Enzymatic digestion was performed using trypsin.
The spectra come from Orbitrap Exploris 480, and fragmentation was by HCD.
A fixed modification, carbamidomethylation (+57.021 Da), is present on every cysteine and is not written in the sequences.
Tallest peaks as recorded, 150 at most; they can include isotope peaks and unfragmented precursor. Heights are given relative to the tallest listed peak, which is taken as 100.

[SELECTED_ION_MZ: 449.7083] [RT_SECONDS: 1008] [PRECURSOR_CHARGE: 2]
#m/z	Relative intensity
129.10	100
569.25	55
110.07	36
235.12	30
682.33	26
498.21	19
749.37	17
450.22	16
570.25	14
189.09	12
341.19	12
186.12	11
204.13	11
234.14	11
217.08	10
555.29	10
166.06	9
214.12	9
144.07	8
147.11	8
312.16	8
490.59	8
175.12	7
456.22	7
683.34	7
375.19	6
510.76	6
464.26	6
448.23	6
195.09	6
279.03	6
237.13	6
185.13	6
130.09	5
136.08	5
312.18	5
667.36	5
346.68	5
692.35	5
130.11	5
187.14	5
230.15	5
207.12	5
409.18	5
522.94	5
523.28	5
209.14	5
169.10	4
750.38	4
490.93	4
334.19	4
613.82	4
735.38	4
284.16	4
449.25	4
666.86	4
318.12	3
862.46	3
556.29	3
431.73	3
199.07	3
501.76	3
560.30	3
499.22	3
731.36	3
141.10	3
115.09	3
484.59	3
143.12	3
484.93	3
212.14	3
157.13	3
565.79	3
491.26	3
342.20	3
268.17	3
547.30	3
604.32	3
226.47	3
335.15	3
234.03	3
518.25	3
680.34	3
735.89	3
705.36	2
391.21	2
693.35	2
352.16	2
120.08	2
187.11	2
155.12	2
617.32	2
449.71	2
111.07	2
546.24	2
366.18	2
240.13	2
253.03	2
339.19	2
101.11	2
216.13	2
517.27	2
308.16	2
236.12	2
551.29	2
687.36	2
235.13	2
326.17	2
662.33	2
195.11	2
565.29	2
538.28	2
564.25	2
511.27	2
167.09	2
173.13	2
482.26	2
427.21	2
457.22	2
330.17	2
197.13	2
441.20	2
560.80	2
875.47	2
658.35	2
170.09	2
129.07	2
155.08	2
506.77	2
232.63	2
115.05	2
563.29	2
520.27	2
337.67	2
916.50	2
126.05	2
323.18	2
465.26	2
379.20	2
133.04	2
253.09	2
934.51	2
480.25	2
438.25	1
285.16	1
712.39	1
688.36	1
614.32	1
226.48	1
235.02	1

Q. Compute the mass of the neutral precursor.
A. The expression (m/z − 1.00728) × 2 evaluates to 897.402 Da.

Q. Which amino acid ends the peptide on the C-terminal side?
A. It is arginine (R).

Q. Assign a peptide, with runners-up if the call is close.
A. DTIAYCR - near certain, 98%

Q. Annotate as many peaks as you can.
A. 175.12 -> y1; 335.15 -> y2; 498.21 -> y3; 569.25 -> y4; 682.33 -> y5; 217.08 -> b2; 330.17 -> b3; 318.12 -> y2-NH3; 199.07 -> b2-H2O; 312.16 -> b3-H2O; 189.09 -> a2; 449.71 -> precursor^2; 133.04 -> immonium C(cam); 136.08 -> immonium Y; 499.22 -> y3 M+1; 570.25 -> y4 M+1; 683.34 -> y5 M+1
Looks chimeric with: TKPHVNVGTIGHVDHGK (4+), giving 147.11 -> y1; 204.13 -> y2; 230.15 -> b2; 341.19 -> y3; 456.22 -> y4; 464.26 -> b4; 555.29 -> y5; 692.35 -> y6; 749.37 -> y7; 862.46 -> y8; 934.51 -> b9